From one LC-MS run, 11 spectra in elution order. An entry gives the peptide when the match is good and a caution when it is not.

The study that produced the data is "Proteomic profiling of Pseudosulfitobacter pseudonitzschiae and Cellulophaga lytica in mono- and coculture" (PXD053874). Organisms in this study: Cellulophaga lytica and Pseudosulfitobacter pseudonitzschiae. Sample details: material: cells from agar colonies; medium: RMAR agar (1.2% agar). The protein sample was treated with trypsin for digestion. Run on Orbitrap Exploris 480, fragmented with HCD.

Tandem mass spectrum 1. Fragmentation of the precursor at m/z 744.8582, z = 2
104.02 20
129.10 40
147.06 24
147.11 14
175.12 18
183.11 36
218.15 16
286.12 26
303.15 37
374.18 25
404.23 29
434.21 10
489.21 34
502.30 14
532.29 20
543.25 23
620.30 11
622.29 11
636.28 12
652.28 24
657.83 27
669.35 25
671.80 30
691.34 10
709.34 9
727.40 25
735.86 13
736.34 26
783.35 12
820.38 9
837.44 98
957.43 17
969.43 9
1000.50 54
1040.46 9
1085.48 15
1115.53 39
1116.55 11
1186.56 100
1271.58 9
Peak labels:
- y1 +K, 147.11
- y2 +A, 218.15
- y3 +W, 404.23
- y4 +Q, 532.29
- y5 +H, 669.35
- y7 +PA, 837.44
- y8 +Y, 1000.50
- y9 +D, 1115.53
- y10 +A, 1186.56
- y11 2+ +K, 657.83
- b2 +C[+71.0371]K, 303.15
- b3 +A, 374.18
- b4 +D, 489.21
- b5 +Y, 652.28
- b8 +PAH, 957.43
- b9 +Q, 1085.48
- b9 2+, 543.25
- b10 +W, 1271.58
- b10 2+, 636.28
- b11 2+ +A, 671.80
- y1-H2O, 129.10
- b2-NH3, 286.12
- a1, 147.06
- precursor-H2O 2+, 735.86
- precursor-NH3 2+, 736.34
- int(PAHQ), 434.21
- int(PAHQW), 620.30
- int(PAHQWA), 691.34
Peptide matches: {"C[+71.0371]KADYPAHQWAK": "90%"}

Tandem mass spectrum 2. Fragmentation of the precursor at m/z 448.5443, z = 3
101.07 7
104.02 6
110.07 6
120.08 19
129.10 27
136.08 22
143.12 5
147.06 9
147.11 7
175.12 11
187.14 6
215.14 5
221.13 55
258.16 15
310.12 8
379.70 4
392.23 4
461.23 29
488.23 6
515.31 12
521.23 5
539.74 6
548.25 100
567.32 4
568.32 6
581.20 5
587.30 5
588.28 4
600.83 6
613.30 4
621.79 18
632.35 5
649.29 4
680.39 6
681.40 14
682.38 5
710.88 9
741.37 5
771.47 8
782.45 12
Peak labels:
- y1 +R, 175.12
- y4 +SPR, 515.31
- y4 2+, 258.16
- y6 2+ +QD, 379.70
- y7 2+ +Y, 461.23
- y8 2+ +C[+71.0371], 548.25
- y9 2+ +F, 621.79
- y5-NH3, 613.30
- y6-NH3, 741.37
- y8-NH3 2+, 539.74
- a2, 221.13
- int(C[+71.0371]YQD), 581.20
- immonium Q, 101.07
- immonium F, 120.08
- immonium Y, 136.08
Peptide matches: {"TFC[+71.0371]YQDSPRR": "90%"}

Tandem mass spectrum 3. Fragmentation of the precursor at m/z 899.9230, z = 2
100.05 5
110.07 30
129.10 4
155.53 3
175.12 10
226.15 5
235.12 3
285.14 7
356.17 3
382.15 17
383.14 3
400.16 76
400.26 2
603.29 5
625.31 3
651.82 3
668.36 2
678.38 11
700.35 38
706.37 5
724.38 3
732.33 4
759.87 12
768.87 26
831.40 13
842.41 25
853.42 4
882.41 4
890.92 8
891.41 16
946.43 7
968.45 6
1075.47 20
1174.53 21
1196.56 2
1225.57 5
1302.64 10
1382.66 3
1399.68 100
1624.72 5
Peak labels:
- y1 +R, 175.12
- y6, 732.33
- y7 +V, 831.40
- y8 +D, 946.43
- y9 +E, 1075.47
- y10 +V, 1174.53
- y11 +K, 1302.64
- y11 2+, 651.82
- y12 +P, 1399.68
- y12 2+, 700.35
- y13 2+ +H, 768.87
- y14 2+ +F, 842.41
- b3 +DFH, 400.16
- b5 +PK, 625.31
- b6 +V, 724.38
- b7 +E, 853.42
- b8 +D, 968.45
- b10 +VE, 1196.56
- b14, 1624.72
- y12-NH3, 1382.66
- y13-H2O 2+, 759.87
- b3-H2O, 382.15
- b6-H2O, 706.37
- precursor-H2O 2+, 890.92
- precursor-NH3 2+, 891.41
- int(PK), 226.15
- int(HP), 235.12
- int(FH), 285.14
- immonium H, 110.07
Peptide matches: {"DFHPKVEDVEQNADR": "99%"}
Mods: none
Molecular formula: C76H115N23O28

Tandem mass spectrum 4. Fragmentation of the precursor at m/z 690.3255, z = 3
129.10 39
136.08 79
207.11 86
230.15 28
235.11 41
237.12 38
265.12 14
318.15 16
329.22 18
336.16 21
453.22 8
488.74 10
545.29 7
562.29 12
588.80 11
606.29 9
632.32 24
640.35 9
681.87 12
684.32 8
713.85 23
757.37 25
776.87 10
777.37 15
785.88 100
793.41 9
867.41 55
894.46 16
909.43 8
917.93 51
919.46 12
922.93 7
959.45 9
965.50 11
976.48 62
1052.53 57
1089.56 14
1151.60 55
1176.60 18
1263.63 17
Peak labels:
- y5, 562.29
- y8 +NDK, 919.46
- y9 +G, 976.48
- y9 2+, 488.74
- y10 +I, 1089.56
- y10 2+, 545.29
- y11 +S, 1176.60
- y11 2+, 588.80
- y12 +S, 1263.63
- y12 2+, 632.32
- y13 2+ +Y, 713.85
- y14 2+ +S, 757.37
- y15 2+ +G, 785.88
- y16 2+ +Y, 867.41
- y17 2+ +T, 917.93
- b2 +AY, 235.11
- b3 +T, 336.16
- y9-NH3, 959.45
- y15-H2O 2+, 776.87
- y15-NH3 2+, 777.37
- y17-NH3 2+, 909.43
- b3-H2O, 318.15
- a2, 207.11
- precursor-H2O 3+, 684.32
- int(YT-CO), 237.12
- int(YT), 265.12
- immonium Y, 136.08
Peptide matches: {"AYTYGSYSSIGNDKNSVSR": "99%"}
Mods: none
Molecular formula: C88H133N25O33
Probable co-eluting peptide: TKVSATGEAFLEK, charge 2, m/z 690.88; its peaks: b2 230.15, b3 329.22, y7 793.41, y8 894.46, y9 965.50, y10 1052.53, y11 1151.60

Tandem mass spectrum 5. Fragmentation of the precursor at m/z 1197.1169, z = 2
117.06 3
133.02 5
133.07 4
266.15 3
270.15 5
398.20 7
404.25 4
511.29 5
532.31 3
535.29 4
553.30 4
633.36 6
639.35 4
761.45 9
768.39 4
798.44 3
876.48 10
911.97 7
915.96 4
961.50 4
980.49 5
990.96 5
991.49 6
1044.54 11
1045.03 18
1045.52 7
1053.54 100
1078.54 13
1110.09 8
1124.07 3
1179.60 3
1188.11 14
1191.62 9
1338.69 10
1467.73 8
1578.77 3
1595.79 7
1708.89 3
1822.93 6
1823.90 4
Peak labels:
- y3 +KEK, 404.25
- y4 +Q, 532.31
- y5 +T, 633.36
- y6 +K, 761.45
- y7 +D, 876.48
- y9 +SD, 1078.54
- y10 +L, 1191.62
- y11 +F, 1338.69
- y12 +E, 1467.73
- y13 +Q, 1595.79
- y14 +L, 1708.89
- y15 +N, 1822.93
- y15 2+, 911.97
- y16 2+ +V, 961.50
- y18 2+ +PS, 1053.54
- y19 2+ +I, 1110.09
- b8, 798.44
- b20 2+, 1124.07
- y13-NH3, 1578.77
- y18-H2O 2+, 1044.54
- y18-NH3 2+, 1045.03
- b3-H2O, 270.15
- b6-H2O, 553.30
- precursor-H2O 2+, 1188.11
- int(PSVN), 398.20
- int(PSVNL), 511.29
- int(PSVNLQ), 639.35
Peptide matches: {"SSIPSVNLQEFLSDDKTQKEK": "99%"}
Mods: none
Molecular formula: C103H169N27O38

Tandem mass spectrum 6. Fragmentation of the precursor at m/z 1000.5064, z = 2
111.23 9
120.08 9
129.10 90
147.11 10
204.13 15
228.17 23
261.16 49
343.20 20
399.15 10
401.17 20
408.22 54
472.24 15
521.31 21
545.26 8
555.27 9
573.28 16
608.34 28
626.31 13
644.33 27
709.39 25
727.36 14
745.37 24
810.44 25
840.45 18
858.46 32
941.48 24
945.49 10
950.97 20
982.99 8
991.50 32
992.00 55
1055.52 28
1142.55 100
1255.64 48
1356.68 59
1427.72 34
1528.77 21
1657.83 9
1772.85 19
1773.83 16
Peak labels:
- y1 +K, 147.11
- y2 +G, 204.13
- y3 +G, 261.16
- y4 +F, 408.22
- y5 +L, 521.31
- y6 +S, 608.34
- y7 +T, 709.39
- y8 +T, 810.44
- y9 +M, 941.48
- y10 +N, 1055.52
- y11 +S, 1142.55
- y12 +L, 1255.64
- y13 +T, 1356.68
- y14 +A, 1427.72
- y15 +T, 1528.77
- y17 +DE, 1772.85
- y18 2+ +K, 950.97
- b2 +VK, 228.17
- b3 +D, 343.20
- b4 +E, 472.24
- b5 +T, 573.28
- b6 +A, 644.33
- b7 +T, 745.37
- b8 +L, 858.46
- b9 +S, 945.49
- y1-H2O, 129.10
- b5-H2O, 555.27
- b6-H2O, 626.31
- b7-H2O, 727.36
- b8-H2O, 840.45
- precursor-H2O 2+, 991.50
- precursor-NH3 2+, 992.00
- immonium F, 120.08
Peptide matches: {"VKDETATLSNMTTSLFGGK": "99%"}
Mods: none
Molecular formula: C85H142N22O31S

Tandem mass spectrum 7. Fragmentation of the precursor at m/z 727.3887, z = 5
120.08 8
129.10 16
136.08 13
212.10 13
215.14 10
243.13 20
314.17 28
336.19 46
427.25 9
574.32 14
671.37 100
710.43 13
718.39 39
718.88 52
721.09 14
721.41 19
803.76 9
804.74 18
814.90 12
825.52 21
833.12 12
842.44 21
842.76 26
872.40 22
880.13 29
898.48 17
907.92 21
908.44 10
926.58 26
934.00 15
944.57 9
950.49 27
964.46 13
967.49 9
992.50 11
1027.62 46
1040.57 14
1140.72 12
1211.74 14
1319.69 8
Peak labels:
- y5, 574.32
- y6 +P, 671.37
- y6 2+, 336.19
- b16 2+, 967.49
- b21 3+, 804.74
- b22 3+ +I, 842.44
- b23 2+ +L, 1319.69
- b23 3+, 880.13
- b25 3+ +PN, 950.49
- y1-H2O, 129.10
- immonium F, 120.08
- immonium Y, 136.08
Peptide matches: {"MVHQMINEFGKDKYIVNLGHGILPNIPLENAK": "90%"}
Mods: none
Molecular formula: C164H262N44O45S2

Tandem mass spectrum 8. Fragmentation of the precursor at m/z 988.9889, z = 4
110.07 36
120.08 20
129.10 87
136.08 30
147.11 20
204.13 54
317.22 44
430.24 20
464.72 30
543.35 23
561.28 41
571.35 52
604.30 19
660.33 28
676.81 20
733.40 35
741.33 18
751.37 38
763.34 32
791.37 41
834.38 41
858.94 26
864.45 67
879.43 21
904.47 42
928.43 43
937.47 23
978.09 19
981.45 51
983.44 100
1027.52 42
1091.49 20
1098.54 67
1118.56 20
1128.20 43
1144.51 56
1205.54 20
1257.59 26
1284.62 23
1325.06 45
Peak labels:
- y4, 430.24
- y5 +M, 561.28
- y7 +SD, 763.34
- y8 +A, 834.38
- y9 +F, 981.45
- y10 +Y, 1144.51
- y11 +L, 1257.59
- y20 2+, 1098.54
- y31 3+, 1128.20
- b5, 571.35
- b16 2+, 879.43
- b24 2+, 1284.62
- a5, 543.35
- immonium H, 110.07
- immonium F, 120.08
- immonium Y, 136.08
Peptide matches: {"KVTELPFNGDDFSVAHPALSPDETKLYFASDMPGTR": "90%"}
Mods: none
Molecular formula: C177H266N44O57S
Probable co-eluting peptide: RFNWFLYNNNDEFNYHMNNDLGK, charge 3, m/z 989.11; its peaks: y1 147.11, y2 204.13, y3 317.22, b4 604.30, y6 660.33, b5 751.37, y7 791.37, b6 864.45, y8 928.43, b7 1027.52, y9 1091.49, y10 1205.54

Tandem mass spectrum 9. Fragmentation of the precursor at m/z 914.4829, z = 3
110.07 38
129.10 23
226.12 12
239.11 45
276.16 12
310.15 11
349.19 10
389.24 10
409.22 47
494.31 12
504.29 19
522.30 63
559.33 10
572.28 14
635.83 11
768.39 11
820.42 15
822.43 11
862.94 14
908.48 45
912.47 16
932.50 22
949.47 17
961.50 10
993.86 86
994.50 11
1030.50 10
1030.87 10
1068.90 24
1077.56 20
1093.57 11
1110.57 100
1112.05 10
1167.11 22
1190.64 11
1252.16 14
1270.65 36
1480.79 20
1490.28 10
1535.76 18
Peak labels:
- y2 +EK, 276.16
- y3 +I, 389.24
- y7, 820.42
- y8 +E, 949.47
- y9 +K, 1077.56
- y10 +I, 1190.64
- y13 +TED, 1535.76
- y13 2+, 768.39
- y20 2+, 1110.57
- y21 2+ +I, 1167.11
- y23 2+ +AV, 1252.16
- b2 +HT, 239.11
- b3 +A, 310.15
- b4 +V, 409.22
- b5 +I, 522.30
- b10, 994.50
- b11 +V, 1093.57
- b18 2+, 961.50
- y1-H2O, 129.10
- b5-H2O, 504.29
- b21-NH3 2+, 1112.05
- a5, 494.31
- precursor-H2O 3+, 908.48
- int(PFGGNV), 572.28
- immonium H, 110.07
Peptide matches: {"HTAVIPFGGNVITEDIKEGC[+71.0371]SIIEK": "90%"}

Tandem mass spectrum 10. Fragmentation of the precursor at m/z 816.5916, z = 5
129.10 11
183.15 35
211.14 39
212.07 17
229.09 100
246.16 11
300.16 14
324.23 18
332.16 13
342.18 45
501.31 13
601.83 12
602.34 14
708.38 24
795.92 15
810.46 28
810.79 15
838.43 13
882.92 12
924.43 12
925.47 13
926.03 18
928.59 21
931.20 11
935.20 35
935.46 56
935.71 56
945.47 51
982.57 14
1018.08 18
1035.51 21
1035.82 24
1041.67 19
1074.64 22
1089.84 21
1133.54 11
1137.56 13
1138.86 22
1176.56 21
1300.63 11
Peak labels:
- y13 2+, 795.92
- y16 2+ +PSD, 945.47
- y27 3+, 1089.84
- y28 3+ +F, 1138.86
- y29 3+ +I, 1176.56
- b2 +NN, 229.09
- b3 +I, 342.18
- b2-NH3, 212.07
- int(IPI), 324.23
Peptide matches: {"NNIPIIFYFNGTHDDYHQPSDTPDKINYDLLENR": "60%"}

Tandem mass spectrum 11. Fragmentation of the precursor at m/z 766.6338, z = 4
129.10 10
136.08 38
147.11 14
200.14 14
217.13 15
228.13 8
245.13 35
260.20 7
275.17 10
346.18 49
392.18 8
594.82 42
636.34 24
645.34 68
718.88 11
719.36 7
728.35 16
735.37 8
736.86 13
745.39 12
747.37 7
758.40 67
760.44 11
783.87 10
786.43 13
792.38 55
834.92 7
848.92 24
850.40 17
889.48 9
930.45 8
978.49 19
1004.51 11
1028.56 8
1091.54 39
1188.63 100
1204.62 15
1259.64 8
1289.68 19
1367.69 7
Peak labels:
- y1 +K, 147.11
- y2 +I, 260.20
- y6, 760.44
- y7 +E, 889.48
- y8 +D, 1004.51
- y9 +S, 1091.54
- y10 +L, 1204.62
- y11 +Y, 1367.69
- b2 +NI, 228.13
- b12 2+, 728.35
- b13 2+ +Q, 792.38
- b14 2+ +I, 848.92
- b15 2+ +Y, 930.45
- y1-H2O, 129.10
- b13-NH3 2+, 783.87
- b16-NH3 2+, 978.49
- a2, 200.14
- immonium Y, 136.08
Peptide matches: {"NIEKEFDHNLSQQIYLSDESWNIIK": "90%"}
Mods: none
Molecular formula: C137H207N35O45